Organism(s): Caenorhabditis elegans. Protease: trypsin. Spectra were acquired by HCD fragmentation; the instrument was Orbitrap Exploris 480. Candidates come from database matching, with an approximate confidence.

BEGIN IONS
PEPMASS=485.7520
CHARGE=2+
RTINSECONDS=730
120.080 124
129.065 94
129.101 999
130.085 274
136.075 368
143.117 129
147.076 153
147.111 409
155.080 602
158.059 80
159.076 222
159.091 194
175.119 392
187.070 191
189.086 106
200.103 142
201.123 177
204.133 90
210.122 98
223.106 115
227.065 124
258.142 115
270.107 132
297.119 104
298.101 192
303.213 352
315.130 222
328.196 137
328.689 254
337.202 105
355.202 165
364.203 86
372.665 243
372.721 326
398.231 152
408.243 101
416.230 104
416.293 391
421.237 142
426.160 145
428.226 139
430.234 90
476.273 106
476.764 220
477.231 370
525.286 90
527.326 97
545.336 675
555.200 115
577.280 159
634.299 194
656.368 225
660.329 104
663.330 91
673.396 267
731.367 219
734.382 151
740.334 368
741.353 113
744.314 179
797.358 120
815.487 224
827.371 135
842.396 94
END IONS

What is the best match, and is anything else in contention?
[Gln->pyro-Glu]-QDAQEIRK
Conf.: 99%
Could also be: nothing close

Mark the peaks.
129.101: y_1-18
130.085: y_1-17
147.111: y_1
227.065: b_2
270.107: a_3
298.101: b_3
303.213: y_2
315.130: internal-DAQ
328.196: y_5-18(2+)
328.689: y_5-17(2+)
337.202: y_5(2+)
364.203: y_6-17(2+)
372.721: y_6(2+)
416.293: y_3
426.160: b_4
430.234: y_7(2+)
477.231: precursor-17(2+)
527.326: y_4-18
545.336: y_4
555.200: b_5
656.368: y_5-17
673.396: y_5

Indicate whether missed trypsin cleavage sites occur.
1 in total, after R7.

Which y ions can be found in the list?
y1, y2, y3, y4, y5, y6 and y7.

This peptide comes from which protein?
Phosphoenolpyruvate carboxykinase [GTP] (pck-2, O02286), residues 619 to 626.

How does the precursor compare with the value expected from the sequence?
The error is +1.5 ppm, given a calculated m/z of 485.7513.